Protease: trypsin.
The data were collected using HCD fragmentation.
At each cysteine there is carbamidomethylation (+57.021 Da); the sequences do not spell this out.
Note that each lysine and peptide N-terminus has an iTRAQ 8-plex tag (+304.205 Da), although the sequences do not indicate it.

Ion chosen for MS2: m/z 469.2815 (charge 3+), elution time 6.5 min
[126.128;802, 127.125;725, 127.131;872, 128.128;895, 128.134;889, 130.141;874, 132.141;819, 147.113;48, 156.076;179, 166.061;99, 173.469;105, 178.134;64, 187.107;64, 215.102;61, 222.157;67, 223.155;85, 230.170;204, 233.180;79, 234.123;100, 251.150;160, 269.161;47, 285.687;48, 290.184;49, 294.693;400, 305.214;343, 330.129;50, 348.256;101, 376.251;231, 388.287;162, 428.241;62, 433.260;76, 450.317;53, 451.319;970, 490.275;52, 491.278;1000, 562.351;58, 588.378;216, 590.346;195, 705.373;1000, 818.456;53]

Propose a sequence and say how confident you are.
ADVDLHK (confidence 0.99)

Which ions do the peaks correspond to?
y2^2: 294.693
whole tag: 305.214
internal-DVD: 330.129
a1: 348.256
b1: 376.251
y1: 451.319
b2: 491.278
a3: 562.351
y2: 588.378
b3: 590.346
b4: 705.373
b5: 818.456

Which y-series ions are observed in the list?
y1 and y2.

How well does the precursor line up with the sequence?
The m/z calculates to 469.2802, so the error is +2.9 ppm.

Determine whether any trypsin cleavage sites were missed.
Zero.